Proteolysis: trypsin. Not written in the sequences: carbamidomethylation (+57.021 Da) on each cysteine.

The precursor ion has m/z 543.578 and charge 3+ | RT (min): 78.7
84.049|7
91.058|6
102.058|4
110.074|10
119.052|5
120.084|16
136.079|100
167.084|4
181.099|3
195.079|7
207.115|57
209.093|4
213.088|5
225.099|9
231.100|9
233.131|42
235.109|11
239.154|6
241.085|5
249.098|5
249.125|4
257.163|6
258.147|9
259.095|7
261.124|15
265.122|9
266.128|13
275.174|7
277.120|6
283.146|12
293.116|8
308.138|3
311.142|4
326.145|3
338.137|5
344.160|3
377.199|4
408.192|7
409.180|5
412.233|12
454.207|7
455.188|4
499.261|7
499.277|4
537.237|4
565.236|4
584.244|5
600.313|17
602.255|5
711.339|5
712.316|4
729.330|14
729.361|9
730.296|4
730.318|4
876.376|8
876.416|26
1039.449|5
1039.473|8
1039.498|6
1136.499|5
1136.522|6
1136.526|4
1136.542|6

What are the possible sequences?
{"AYEEPYFETSHQK": 0.99}

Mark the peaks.
  110.074 Imm-H
  120.084 Imm-F
  207.115 a2
  235.109 b2
  257.163 y2-H2O
  258.147 y2-NH3
  275.174 y2
  308.138 int TSH-H2O
  326.145 int TSH
  408.192 int PYF
  412.233 y3
  454.207 int TSHQ
  455.188 int ETSH
  499.261 y4
  537.237 int EPYF
  600.313 y5
  711.339 y6-H2O
  712.316 y6-NH3
  729.361 y6
  876.416 y7
  1039.473 y8
  1136.542 y9